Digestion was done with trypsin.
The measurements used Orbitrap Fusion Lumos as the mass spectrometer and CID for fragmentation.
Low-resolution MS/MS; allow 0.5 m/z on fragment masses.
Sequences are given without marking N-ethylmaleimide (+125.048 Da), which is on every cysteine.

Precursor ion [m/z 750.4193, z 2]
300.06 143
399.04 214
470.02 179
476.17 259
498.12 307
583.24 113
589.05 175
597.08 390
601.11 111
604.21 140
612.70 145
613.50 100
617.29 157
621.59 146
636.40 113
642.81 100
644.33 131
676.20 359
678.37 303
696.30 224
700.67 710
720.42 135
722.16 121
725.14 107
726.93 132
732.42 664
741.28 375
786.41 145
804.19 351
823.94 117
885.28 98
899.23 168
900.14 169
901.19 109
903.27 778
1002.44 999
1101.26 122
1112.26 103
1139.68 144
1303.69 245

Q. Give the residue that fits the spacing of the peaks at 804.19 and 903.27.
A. The gap is 99.08, which matches valine (V), residue mass 99.07.

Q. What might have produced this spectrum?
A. VPSDVVVQSIDLTK
Certainty: 99%

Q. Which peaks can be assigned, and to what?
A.
  399.04 b4
  470.02 a5
  476.17 y4
  498.12 b5
  589.05 y5
  597.08 b6
  676.20 y6
  678.37 b7-H2O
  696.30 b7
  700.67 y13(2+)
  741.28 prec-H2O(2+)
  804.19 y7
  885.28 y8-H2O
  903.27 y8
  1002.44 y9
  1139.68 b11
  1303.69 y12

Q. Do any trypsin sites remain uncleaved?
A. Zero.

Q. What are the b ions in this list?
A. b4, b5, b6, b7 and b11.

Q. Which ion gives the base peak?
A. It is y9 at m/z 1002.44: the last 9 residues (VVQSIDLTK), charge 1+.

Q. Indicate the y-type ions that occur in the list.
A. y4, y5, y6, y7, y8, y9, y12 and y13.